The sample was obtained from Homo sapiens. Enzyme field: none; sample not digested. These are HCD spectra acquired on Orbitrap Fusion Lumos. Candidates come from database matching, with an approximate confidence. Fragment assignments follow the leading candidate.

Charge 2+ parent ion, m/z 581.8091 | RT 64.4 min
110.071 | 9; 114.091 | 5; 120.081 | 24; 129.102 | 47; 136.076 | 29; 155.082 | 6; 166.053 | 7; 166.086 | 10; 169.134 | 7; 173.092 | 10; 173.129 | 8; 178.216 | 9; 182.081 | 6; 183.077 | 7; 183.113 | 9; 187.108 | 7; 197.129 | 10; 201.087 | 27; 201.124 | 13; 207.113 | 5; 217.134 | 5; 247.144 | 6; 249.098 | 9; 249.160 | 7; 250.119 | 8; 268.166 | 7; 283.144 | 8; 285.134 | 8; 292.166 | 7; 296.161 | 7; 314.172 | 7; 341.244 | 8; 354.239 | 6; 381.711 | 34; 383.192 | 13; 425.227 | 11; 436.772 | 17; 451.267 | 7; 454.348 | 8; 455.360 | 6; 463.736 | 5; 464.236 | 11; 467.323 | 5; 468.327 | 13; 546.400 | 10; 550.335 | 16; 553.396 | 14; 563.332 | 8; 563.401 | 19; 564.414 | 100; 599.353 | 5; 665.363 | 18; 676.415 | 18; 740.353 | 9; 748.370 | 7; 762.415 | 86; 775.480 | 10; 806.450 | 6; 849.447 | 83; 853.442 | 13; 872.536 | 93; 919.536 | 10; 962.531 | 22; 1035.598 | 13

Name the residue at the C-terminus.
Tyrosine, i.e. Y.

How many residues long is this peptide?
Its length is 10 residues.

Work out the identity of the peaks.
182.081 (y1), 451.267 (y3), 550.335 (y4), 665.363 (y5), 762.415 (y6), 381.711 (y6++), 849.447 (y7), 425.227 (y7++), 962.531 (y8), 201.087 (b2), 314.172 (b3), 183.077 (b2-H2O), 296.161 (b3-H2O), 383.192 (b4-H2O), 173.092 (a2), 136.076 (immonium Y)

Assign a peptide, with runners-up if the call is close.
EAISPDVLRY
Conf.: very strong, 99%
Runners-up: none
Looks chimeric with: KYPVLFQRI (2+), giving 292.166 (b2), 563.332 (y4), 676.415 (y5), 775.480 (y6), 872.536 (y7), 1035.598 (y8)